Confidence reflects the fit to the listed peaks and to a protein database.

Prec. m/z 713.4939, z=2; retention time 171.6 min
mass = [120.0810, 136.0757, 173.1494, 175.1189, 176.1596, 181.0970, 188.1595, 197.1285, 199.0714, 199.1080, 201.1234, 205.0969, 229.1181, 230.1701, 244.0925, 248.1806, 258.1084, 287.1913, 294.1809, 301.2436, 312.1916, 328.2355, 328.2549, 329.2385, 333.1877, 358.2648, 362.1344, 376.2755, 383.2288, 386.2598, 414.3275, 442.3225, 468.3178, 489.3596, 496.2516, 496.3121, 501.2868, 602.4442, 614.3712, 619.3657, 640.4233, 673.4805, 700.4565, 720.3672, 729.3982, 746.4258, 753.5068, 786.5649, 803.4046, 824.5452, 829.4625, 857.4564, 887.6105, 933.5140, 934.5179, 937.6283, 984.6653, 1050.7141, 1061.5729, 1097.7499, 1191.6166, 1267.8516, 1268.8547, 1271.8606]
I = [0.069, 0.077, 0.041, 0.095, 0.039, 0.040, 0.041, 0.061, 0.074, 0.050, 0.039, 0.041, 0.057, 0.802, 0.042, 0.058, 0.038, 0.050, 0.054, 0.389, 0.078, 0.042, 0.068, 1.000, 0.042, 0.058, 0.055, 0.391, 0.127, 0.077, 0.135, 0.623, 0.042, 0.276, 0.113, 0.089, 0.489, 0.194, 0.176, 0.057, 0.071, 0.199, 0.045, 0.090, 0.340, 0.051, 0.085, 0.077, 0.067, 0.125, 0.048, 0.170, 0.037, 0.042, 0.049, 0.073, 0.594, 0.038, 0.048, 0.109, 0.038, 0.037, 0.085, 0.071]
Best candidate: [+229.1629]-VIPTLALLK[+229.1629]
ID confidence: 99%
Mods: a TMT 6/10/11-plex tag on the N-terminus and a TMT 6/10/11-plex tag on K9; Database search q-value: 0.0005; Source protein: Thioredoxin domain-containing protein 9 (TXNDC9, O14530); Protein positions: 142-150; Organism: Homo sapiens; Measured neutral mass: 1424.973 Da; Residues whose order the peaks leave open: none
Fragment assignments:
- 329.2385: b1
- 230.1701: intact tag
- 442.3225: b2
- 984.6653: y7
- 376.2755: y1
- 301.2436: a1
- 489.3596: y2
- 673.4805: y4
- 602.4442: y3
- 414.3275: a2
- 383.2288: internal-PTLA
- 824.5452: b6
- 1097.7499: y8
- 496.3121: internal-PTLAL
- 753.5068: b5
- 312.1916: internal-IPT
- 786.5649: y5
- 937.6283: b7
- 640.4233: b4
- 358.2648: y1-18
- 294.1809: internal-IPT-18
- 199.1080: internal-PT
- 181.0970: internal-PT-18
- 1050.7141: b8
- 887.6105: y6

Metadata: Origin (species): Homo sapiens. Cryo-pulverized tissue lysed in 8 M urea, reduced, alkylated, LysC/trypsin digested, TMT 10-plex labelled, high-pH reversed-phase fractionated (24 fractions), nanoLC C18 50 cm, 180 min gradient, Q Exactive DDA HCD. Recorded for this sample: material: lung tissue; clinical group: never-smoker lung adenocarcinoma without EGFR or ALK alteration; extract: tryptic peptides, high-pH reversed-phase fraction, global proteome; fraction: 12. Proteins were digested with trypsin. Acquisition: HCD on Q Exactive.